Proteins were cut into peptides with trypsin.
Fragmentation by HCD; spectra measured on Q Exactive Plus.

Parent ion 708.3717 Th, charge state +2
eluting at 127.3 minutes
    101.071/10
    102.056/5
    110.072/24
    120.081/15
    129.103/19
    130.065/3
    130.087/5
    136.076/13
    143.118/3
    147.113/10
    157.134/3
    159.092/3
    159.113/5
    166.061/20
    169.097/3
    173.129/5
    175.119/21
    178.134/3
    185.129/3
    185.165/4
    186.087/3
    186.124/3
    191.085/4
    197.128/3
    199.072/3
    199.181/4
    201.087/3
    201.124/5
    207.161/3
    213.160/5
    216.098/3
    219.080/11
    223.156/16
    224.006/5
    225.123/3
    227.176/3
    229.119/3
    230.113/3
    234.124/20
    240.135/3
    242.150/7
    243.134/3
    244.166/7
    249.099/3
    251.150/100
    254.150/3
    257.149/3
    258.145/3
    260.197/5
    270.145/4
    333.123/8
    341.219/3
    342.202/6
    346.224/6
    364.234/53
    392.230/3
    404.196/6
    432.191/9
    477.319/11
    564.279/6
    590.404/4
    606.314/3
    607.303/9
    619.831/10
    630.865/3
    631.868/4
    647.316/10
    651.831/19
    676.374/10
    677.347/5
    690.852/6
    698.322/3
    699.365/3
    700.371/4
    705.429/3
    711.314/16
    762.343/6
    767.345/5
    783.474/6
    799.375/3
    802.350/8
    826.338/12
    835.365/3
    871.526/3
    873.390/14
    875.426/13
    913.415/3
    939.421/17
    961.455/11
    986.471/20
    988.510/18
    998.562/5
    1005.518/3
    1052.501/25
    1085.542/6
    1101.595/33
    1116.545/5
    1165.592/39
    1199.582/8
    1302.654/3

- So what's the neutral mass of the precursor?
  Taking the proton mass 1.00728 off the m/z and then multiplying by 2 gives 1414.729 Da.

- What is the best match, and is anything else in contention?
  LHLLLDM(ox)PYER
Probability correct: 0.99
Could also be: none close

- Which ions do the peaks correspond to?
  - immonium E, 102.06
- immonium H, 110.07
- immonium Y, 136.08
- y1, 175.12
- LL-CO internal, 199.18
- LD-CO internal, 201.12
- a2, 223.16
- LL internal, 227.18
- LD internal, 229.12
- b2, 251.15
- LLD internal, 342.20
- b3-H2O, 346.22
- b3, 364.23
- b4, 477.32
- y4, 564.28
- b5, 590.40
- y10-CH4SO++, 619.83
- y5-CH4SO, 647.32
- y10++, 651.83
- parent-CH4SO++, 676.37
- parent-H2O++, 699.37
- b6, 705.43
- y5, 711.31
- y6-CH4SO, 762.34
- y6, 826.34
- y7-CH4SO, 875.43
- y7, 939.42
- y8-CH4SO, 988.51
- y8, 1052.50
- y9-CH4SO, 1101.60
- y9, 1165.59
- y10, 1302.65
Apparently also in the isolation window: M(ox)ANVLADC(nem)NGLR/2 at m/z 709.33, with b2 219.08, b3 333.12, b4 432.19, y6 802.35, y7 873.39, y8 986.47, y9 1085.54, y10 1199.58